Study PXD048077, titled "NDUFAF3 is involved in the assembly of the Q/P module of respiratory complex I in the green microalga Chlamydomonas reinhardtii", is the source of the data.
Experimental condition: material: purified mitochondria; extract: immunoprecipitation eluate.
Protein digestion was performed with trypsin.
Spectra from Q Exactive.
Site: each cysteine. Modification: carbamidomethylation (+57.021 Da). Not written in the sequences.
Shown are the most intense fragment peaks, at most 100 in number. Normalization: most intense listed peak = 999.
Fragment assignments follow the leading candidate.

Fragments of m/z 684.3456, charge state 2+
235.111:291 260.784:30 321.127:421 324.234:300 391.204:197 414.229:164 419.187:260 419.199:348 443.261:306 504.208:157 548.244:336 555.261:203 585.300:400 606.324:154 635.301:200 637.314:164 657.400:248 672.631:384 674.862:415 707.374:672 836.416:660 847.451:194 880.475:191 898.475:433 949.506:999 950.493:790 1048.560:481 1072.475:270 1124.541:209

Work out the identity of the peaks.
y4 (443.261), y5 +Y (606.324), y6 +T (707.374), y7 +E (836.416), y8 +I (949.506), y9 +V (1048.560), b4 (419.187), b10 (1124.541), a2 (235.111)

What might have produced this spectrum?
DFGVIETYQAPK, probability 99%

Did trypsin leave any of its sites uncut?
None.

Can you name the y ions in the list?
y4, y5, y6, y7, y8 and y9.

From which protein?
ADP-ribosylglycohydrolase (CHLRE_01g016150v5, A0A2K3E5T3), residues 40 to 51.